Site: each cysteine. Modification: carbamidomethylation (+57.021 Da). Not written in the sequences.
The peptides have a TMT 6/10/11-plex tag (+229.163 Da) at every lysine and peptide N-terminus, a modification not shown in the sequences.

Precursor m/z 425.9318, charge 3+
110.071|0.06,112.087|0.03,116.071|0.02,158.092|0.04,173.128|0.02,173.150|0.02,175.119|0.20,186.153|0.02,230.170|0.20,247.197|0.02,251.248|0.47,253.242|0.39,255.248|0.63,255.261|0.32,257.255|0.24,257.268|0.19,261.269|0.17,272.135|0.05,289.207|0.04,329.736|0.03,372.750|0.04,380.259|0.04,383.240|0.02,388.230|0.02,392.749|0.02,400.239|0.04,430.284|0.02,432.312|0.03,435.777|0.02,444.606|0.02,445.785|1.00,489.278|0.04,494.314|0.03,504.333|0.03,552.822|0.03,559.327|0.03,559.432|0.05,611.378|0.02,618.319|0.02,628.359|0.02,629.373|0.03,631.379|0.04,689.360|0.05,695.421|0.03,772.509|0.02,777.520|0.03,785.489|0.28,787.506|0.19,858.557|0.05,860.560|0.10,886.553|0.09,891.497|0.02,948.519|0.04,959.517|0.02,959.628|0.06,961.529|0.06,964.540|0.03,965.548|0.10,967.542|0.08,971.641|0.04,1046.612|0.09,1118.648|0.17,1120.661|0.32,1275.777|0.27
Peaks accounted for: 112.087 [immonium R-NH3], 158.092 [y1-NH3], 175.119 [y1], 230.170 [tag ion], 272.135 [y2-NH3], 329.736 [b2++], 388.230 [y3], 435.777 [b4-H2O++], 489.278 [y4], 494.314 [b5++], 559.432 [a1], 618.319 [y5], 689.360 [y6], 787.506 [b3], 1275.777 [precursor]
Proposed peptides:
- KAETVNR	90%
Mods: only the fixed ones
Elemental formula: C49[13C]8H100N14[15N]2O16
Intensity explained: 18%
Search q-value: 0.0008
Source protein: Programmed cell death 6-interacting protein (A0A3Q2CKJ8)
Position in protein: 373-379
Organism: Cyprinodon variegatus
Order not shown by the fragments: none

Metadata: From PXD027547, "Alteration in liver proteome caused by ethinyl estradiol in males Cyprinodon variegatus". Sample source (organism): Cyprinodon variegatus. Recorded for this sample: run type: fraction series; material: liver; sex: male; TMT mix: 5 ethinyl estradiol 100 ng/L pools and 5 solvent control (DMSO) pools; time: 7 days exposure. Peptides were produced with trypsin as the protease. Note that the instrument was LTQ Orbitrap Elite.